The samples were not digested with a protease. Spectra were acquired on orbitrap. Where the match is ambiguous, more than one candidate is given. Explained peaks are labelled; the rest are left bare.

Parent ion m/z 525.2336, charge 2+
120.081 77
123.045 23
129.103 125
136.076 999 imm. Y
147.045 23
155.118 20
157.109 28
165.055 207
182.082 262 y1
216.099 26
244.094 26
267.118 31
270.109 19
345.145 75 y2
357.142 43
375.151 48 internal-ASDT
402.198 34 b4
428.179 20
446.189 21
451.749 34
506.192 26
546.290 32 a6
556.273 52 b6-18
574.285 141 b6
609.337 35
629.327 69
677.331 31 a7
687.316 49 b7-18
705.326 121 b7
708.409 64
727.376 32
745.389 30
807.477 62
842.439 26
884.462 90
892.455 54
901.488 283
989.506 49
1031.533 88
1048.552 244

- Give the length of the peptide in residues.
  Peptide length = 9 residues.

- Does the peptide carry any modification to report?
  No reportable modification.

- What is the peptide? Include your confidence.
  KASDTAMYY
Assignment confidence: 99%
Lower-ranked matches: none

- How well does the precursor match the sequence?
  Against the calculated m/z of 525.2341, the error is -0.9 ppm.